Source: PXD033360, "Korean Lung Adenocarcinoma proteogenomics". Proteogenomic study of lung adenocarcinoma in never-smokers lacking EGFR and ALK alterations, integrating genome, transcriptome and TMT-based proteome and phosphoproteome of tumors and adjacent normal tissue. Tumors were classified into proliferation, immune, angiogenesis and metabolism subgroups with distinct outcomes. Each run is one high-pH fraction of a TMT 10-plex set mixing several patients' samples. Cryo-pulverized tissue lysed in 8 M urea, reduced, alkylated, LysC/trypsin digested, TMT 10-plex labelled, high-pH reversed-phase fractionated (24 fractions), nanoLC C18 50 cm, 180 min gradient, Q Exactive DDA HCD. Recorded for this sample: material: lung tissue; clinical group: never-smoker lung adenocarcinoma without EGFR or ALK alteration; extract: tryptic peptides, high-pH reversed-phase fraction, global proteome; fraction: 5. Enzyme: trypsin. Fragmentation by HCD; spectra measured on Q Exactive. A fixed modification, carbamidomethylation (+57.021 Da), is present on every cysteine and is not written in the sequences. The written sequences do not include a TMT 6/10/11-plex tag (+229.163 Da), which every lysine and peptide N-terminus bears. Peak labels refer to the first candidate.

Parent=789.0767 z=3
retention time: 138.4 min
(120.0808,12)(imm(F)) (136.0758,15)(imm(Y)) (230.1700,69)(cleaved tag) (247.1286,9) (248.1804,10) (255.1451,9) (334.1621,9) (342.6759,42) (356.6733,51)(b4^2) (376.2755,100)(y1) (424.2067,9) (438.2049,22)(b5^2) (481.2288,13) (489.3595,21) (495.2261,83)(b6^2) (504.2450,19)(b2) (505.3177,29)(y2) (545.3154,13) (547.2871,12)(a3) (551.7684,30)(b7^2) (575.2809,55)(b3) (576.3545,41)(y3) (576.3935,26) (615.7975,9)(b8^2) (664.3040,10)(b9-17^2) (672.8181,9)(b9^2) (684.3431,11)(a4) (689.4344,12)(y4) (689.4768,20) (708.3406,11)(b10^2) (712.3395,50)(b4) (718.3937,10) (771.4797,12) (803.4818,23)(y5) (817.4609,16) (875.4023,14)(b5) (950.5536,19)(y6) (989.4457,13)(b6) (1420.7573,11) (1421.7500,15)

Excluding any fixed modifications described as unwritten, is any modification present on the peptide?
No, none.

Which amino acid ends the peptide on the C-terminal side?
Lysine [K].

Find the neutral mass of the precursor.
Using (m/z − 1.00728) × 3, the mass is 2364.208 Da.

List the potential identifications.
CNAHYNLQNAFNLAEK
Confidence in the match: secure, 99%
Other contenders: none in contention

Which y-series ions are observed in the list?
y1, y2, y3, y4, y5 and y6.

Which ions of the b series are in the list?
b2, b3, b4, b5, b6, b7, b8, b9 and b10.

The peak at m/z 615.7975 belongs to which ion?
m/z 615.7975 is b8^2: the first 8 residues (CNAHYNLQ), charge 2+.

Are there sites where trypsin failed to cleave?
No site was missed.